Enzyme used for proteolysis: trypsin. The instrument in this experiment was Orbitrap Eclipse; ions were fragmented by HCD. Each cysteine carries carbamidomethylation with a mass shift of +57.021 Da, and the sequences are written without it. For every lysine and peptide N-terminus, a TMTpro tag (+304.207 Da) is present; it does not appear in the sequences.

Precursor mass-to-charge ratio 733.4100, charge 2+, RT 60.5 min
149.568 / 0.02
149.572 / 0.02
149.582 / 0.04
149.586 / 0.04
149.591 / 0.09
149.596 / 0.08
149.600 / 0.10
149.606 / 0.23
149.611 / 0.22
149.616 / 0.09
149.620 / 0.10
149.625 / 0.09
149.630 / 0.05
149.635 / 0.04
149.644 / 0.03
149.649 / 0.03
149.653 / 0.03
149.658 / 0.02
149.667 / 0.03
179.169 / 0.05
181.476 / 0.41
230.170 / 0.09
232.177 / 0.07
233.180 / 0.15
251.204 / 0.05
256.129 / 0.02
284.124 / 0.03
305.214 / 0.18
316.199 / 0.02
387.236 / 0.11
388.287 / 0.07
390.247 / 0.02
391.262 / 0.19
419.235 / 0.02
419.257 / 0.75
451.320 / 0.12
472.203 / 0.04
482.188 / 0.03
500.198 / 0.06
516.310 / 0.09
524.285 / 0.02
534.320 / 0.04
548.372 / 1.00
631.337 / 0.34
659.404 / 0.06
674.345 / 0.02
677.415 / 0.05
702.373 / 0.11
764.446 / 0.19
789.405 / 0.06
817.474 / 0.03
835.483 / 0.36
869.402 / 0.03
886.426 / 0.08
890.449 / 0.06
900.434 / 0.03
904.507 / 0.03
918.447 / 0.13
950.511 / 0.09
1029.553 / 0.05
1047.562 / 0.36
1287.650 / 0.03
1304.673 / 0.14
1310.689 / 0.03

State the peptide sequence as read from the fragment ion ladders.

Precursor neutral mass is 1464.805 Da (m/z 733.4100, charge state 2+).

Series: y; read from: C-terminus; start: water plus a proton (19.018):
y1 451.320: +432.302 = K(+304.21)
y2 548.372: +97.052 = P
y3 677.415: +129.043 = E
y4 764.446: +87.031 = S
y5 835.483: +71.037 = A
y6 950.511: +115.028 = perhaps D
y7 1047.562: +97.051 = P
Remainder from the last y ion to MH+: 418.25 = N with the terminal +304.21

b ladder, starting at 1.007 for a proton, read from the N-terminus:
b1 419.257: +418.250 = N with the terminal +304.21
b2 516.310: +97.053 = P
b3 631.337: +115.027 = perhaps D
b4 702.373: +71.036 = A
b5 789.405: +87.032 = S
b6 918.447: +129.042 = E
Delta (MH+ - H2O - last b): 529.36 = possibly K(+304.21) + P

Reading, N- to C-terminus: NP[gap 115.027]ASEPK (unresolved stretches are given as masses).

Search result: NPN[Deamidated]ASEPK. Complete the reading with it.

N[Deamidated] accounts for the 115.027 gap (calc. 115.027).
Peptide mass: 1464.807 Da (calculated).

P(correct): 99%
Fragment ions:
548.372,y2
419.257,b1
835.483,y5
1047.562,y7
631.337,b3
764.446,y4
391.262,a1
305.214,tag ion
918.447,b6
451.320,y1
702.373,b4
516.310,b2
950.511,y6
659.404,y3-H2O
890.449,a6
500.198,PN[Deamidated]ASE internal
789.405,b5
1029.553,y7-H2O
677.415,y3
817.474,y5-H2O
284.124,PN[Deamidated]A internal
900.434,b6-H2O
524.285,y7++